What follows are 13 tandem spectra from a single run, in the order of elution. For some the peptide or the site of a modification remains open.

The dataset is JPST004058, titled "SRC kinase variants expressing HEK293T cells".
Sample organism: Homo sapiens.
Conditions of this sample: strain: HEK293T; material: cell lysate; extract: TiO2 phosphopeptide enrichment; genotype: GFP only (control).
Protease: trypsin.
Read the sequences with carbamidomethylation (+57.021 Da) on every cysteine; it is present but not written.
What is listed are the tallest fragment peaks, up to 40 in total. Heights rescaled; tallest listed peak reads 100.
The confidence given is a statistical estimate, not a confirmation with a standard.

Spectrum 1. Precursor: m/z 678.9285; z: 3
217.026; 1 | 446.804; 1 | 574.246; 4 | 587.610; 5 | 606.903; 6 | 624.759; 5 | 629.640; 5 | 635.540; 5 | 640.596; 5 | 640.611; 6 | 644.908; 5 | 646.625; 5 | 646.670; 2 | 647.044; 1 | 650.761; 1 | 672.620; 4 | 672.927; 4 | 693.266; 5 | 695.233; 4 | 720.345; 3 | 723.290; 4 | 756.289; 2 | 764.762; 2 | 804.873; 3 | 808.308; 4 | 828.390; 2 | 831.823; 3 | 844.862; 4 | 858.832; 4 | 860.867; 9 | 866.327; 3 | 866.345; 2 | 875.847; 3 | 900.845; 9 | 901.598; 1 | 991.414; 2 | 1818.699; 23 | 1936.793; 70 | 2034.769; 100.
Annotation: precursor at 2034.769 | y15 at 1818.699 | y15-H2O 2+ at 900.845 | y15-H3PO4 2+ at 860.867 | y15 3+ at 606.903 | b13-H3PO4 2+ at 723.290 | precursor-H2O 3+ at 672.927 | y14 2+ at 866.327 | y6 at 756.289 | b8-H2O at 828.390
Top candidate: SESGTDLREHS(+79.97)PS(+79.97)ESEK (0.45); or SESGTDLREHS(+79.97)PSES(+79.97)EK (0.15); or SESGT(+79.97)DLREHSPS(+79.97)ESEK (0.10); or SESGT(+79.97)DLREHS(+79.97)PSESEK (0.05)

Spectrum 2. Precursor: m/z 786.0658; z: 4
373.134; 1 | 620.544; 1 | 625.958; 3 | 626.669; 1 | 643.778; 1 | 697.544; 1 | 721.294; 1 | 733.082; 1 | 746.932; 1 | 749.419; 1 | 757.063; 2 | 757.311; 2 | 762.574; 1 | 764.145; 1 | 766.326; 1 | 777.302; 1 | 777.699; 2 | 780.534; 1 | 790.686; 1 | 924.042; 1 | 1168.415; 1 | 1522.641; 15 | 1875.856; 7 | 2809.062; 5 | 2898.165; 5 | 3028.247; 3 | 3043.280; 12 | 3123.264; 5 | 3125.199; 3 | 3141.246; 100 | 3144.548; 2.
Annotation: precursor at 3141.246 | y15 at 1875.856 | b24 at 2809.062 | y24 at 2898.165 | y15 3+ at 625.958 | b11-H3PO4 at 1168.415 | b3 at 373.134
Top candidate: NEEDEGHSNSS(+79.97)PRHS(+79.97)EAATAQREEWK (0.25); or NEEDEGHSNSS(+79.97)PRHSEAAT(+79.97)AQREEWK (0.15); or NEEDEGHS(+79.97)NSSPRHS(+79.97)EAATAQREEWK (0.05)

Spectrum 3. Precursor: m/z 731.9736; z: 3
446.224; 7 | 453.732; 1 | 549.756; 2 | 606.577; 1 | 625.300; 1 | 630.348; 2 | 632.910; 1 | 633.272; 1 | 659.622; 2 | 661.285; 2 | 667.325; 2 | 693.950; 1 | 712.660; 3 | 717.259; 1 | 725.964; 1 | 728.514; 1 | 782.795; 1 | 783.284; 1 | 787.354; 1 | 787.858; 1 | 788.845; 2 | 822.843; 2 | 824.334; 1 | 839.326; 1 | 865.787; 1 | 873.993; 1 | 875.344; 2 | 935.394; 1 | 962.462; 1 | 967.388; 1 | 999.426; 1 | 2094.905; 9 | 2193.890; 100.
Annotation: precursor at 2193.890 | y4 at 446.224 | y6 at 630.348 | y10 2+ at 549.756 | b14 2+ at 782.795 | y15 2+ isotope at 787.858 | precursor-H2O 3+ at 725.964 | y15 2+ at 787.354 | b15 2+ at 839.326
Top candidate: (-17.03)-QRGS(+79.97)ETGSETHESDLAPSDK (0.75); or (-17.03)-QRGSETGS(+79.97)ETHESDLAPSDK (0.05)

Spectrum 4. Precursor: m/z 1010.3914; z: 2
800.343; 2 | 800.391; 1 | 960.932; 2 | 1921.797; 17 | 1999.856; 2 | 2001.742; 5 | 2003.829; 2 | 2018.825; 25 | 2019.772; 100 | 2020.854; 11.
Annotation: precursor at 2019.772 | y8 at 800.343
Top candidate: RS(+79.97)SNDSLNS(+79.97)VSSSDGYGK (0.10); or RSS(+79.97)NDSLNS(+79.97)VSSSDGYGK (0.10); or RSSNDS(+79.97)LNS(+79.97)VSSSDGYGK (0.10); or RS(+79.97)SNDS(+79.97)LNSVSSSDGYGK (0.05)

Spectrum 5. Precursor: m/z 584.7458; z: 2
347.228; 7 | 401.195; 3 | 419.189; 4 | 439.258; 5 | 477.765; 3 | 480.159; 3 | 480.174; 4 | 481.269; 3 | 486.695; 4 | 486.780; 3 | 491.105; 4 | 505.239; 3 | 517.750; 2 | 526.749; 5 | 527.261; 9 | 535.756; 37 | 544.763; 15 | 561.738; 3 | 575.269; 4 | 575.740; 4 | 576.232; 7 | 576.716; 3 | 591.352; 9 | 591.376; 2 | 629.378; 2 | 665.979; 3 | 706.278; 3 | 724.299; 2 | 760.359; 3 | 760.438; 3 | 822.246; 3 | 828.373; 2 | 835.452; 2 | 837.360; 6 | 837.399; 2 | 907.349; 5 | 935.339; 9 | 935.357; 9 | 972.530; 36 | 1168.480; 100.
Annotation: precursor at 1168.480 | precursor-H3PO4 2+ at 535.756 | y5 at 591.352 | b7 at 935.339 | precursor-NH3 2+ at 576.232 | y3 at 347.228 | b7-H3PO4 at 837.360 | y7-H2O at 907.349 | b7-H3PO4 2+ at 419.189 | precursor-H2O 2+ at 575.740 | b4-H3PO4 at 480.159 | b6 at 822.246
Top candidate: RSS(+79.97)S(+79.97)PFLSK (0.30); or RS(+79.97)S(+79.97)SPFLSK (0.30); or RS(+79.97)SS(+79.97)PFLSK (0.30)

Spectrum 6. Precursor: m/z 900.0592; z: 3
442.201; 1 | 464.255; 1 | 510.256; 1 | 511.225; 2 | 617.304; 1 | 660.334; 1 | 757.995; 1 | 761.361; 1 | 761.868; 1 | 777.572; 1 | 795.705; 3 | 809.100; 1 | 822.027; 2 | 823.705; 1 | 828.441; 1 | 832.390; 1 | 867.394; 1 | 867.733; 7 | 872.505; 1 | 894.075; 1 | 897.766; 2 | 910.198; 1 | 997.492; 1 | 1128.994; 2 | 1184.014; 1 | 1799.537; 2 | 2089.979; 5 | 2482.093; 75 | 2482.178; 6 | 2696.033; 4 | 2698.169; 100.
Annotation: precursor at 2698.169 | y22 at 2482.093 | y19 at 2089.979 | y20 2+ at 1128.994 | y21-H2O 2+ at 1184.014 | precursor-H3PO4 3+ at 867.394 | y11 2+ at 617.304
Top candidate: SEPQS(+79.97)PTEELSEAETESKPQTEGK (0.55)

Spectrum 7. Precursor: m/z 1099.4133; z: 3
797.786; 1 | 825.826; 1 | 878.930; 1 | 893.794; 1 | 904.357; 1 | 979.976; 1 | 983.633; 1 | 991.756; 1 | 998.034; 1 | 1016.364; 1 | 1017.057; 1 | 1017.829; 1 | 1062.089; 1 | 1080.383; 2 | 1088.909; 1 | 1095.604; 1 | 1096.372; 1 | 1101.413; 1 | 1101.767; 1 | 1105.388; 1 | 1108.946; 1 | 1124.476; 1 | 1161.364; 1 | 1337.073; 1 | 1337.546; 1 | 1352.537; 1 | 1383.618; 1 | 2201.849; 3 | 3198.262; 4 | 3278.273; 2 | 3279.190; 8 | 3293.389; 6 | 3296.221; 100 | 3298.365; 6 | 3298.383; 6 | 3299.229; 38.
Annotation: -
Top candidate: no reliable match

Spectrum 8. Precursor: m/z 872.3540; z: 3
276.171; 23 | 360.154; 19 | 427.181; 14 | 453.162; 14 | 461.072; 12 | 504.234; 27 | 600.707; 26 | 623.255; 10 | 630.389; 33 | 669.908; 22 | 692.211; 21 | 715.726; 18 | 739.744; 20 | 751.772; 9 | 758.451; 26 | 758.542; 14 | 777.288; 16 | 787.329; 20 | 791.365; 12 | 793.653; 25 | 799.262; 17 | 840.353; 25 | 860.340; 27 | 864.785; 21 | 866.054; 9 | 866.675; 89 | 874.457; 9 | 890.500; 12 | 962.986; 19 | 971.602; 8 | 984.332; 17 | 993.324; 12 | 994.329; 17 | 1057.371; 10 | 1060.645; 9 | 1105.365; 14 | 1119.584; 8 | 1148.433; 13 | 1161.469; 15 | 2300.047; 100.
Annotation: precursor-NH3 3+ at 866.675 | y5 at 630.389 | y6 at 758.451 | y2 at 276.171 | b12-H2O 2+ at 739.744 | b13 2+ at 799.262 | b16-H2O 2+ at 984.332 | b16 2+ at 993.324 | b17 2+ at 1057.371 | y9 at 1119.584
Top candidate: EETEENS(+79.97)HCDANTEMQQILTR (0.60); or EET(+79.97)EENSHCDANTEMQQILTR (0.25)

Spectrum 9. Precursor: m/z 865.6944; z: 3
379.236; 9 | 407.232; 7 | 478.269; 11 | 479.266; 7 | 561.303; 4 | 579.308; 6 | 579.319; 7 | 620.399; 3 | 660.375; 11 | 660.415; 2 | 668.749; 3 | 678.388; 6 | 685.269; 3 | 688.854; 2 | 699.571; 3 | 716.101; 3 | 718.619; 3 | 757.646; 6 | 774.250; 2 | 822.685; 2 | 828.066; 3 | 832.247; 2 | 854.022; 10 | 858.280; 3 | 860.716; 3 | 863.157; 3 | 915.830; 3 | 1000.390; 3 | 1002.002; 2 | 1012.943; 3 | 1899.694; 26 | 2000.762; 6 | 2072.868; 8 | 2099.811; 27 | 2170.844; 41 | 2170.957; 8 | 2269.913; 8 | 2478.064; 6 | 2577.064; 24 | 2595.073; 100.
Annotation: precursor at 2595.073 | y19 at 2170.844 | y18 at 2099.811 | y16 at 1899.694 | b5-H2O at 478.269 | b13-H2O 2+ at 660.375 | y19-H3PO4 at 2072.868 | y20 at 2269.913 | b6-H2O at 579.319 | b4-H2O at 407.232 | b7-H2O at 678.388 | y14 2+ at 858.280 | y6 at 774.250 | y22 3+ at 822.685
Top candidate: EPVVATVALTEARDS(+79.97)DSS(+79.97)DTDEK (0.20); or EPVVATVALT(+79.97)EARDSDSS(+79.97)DTDEK (0.15); or EPVVATVALTEARDSDS(+79.97)S(+79.97)DTDEK (0.15); or EPVVATVALTEARDS(+79.97)DSSDT(+79.97)DEK (0.10)

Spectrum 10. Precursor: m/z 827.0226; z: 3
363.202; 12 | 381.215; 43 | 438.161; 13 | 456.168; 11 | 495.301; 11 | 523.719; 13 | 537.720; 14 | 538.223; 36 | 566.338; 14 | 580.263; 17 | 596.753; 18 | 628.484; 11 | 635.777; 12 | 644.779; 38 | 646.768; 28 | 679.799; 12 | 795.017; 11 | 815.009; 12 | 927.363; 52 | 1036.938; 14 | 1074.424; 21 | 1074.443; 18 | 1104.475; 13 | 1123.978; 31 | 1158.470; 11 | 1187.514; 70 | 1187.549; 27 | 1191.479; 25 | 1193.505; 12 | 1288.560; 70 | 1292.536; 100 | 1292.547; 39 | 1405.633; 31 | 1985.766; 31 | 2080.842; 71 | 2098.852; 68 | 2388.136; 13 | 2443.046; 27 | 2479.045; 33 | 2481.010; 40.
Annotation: y11 at 1292.536 | b18-H2O at 2080.842 | b10 at 1187.514 | b11 at 1288.560 | b18 at 2098.852 | b8 at 927.363 | y3 at 381.215 | b11 2+ at 644.779 | precursor at 2479.045 | b17 at 1985.766 | y12 at 1405.633 | y11 2+ at 646.768 | y10 at 1191.479 | b9 at 1074.424 | b9 2+ at 537.720 | y9 at 1104.475 | b11-H2O 2+ at 635.777 | y3-H2O at 363.202 | b12-NH3 2+ at 679.799 | b20-NH3 2+ at 1158.470
Top candidate: MHETNQGEFITSDS(+79.97)QEALFSK (0.80); or MHETNQGEFITSDSQEALFS(+79.97)K (0.05)

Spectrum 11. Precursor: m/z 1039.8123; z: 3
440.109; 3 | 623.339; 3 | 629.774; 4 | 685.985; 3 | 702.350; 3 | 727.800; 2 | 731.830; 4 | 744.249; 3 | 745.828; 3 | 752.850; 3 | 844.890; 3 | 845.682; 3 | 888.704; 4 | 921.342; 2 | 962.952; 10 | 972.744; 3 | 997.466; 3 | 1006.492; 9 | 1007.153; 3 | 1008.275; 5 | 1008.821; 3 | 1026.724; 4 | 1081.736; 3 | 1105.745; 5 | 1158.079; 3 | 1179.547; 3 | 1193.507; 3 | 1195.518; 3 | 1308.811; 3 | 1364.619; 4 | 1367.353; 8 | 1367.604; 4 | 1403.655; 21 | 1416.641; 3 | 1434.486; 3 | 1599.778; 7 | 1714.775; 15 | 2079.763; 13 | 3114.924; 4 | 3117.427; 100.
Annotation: precursor at 3117.427 | y12 at 1403.655 | b17 at 1714.775 | b19 2+ at 962.952 | y14 at 1599.778 | b26 2+ at 1364.619 | y10 at 1193.507 | b20-H2O 2+ at 997.466 | internal PVPISE at 623.339 | precursor-H3PO4 3+ at 1007.153
Top candidate: SSVSDAPVHITAS(+79.97)GEPVPISEESEELDQK (0.15); or S(+79.97)SVSDAPVHITASGEPVPISEESEELDQK (0.15); or SSVS(+79.97)DAPVHITASGEPVPISEESEELDQK (0.15); or SSVSDAPVHIT(+79.97)ASGEPVPISEESEELDQK (0.10)

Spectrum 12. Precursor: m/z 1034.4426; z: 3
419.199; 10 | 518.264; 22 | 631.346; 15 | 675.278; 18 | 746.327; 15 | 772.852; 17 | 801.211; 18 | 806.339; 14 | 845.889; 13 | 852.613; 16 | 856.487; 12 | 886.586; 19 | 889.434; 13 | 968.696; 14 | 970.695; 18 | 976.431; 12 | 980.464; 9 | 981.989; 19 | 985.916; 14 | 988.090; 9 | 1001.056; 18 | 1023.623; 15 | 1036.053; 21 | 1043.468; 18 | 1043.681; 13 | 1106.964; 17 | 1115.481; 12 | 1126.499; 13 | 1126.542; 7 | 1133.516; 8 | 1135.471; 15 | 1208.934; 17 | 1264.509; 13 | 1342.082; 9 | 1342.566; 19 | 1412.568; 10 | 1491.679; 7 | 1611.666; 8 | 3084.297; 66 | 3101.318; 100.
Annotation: y4 at 518.264 | y14-NH3 2+ at 772.852 | y5 at 631.346 | y7 at 889.434 | y9-NH3 at 1115.481 | b13 at 1412.568 | y3 at 419.199 | b16 at 1611.666
Top candidate: TAQAS(+79.97)PNTELDFGGAAGSDVDQEEIVDER (0.45); or T(+79.97)AQASPNTELDFGGAAGSDVDQEEIVDER (0.10)

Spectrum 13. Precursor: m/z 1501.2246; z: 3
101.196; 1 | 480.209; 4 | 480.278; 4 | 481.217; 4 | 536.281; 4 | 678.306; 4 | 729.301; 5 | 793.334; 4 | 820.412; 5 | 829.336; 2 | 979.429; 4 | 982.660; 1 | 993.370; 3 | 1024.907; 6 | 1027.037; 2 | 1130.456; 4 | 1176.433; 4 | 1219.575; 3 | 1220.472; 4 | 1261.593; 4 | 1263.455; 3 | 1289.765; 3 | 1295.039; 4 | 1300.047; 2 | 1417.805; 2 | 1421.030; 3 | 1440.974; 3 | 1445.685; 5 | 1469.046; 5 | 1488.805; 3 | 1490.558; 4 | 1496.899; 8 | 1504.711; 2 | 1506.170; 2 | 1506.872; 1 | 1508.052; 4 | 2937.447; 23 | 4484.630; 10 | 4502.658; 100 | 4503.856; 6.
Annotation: -
Top candidate: unidentified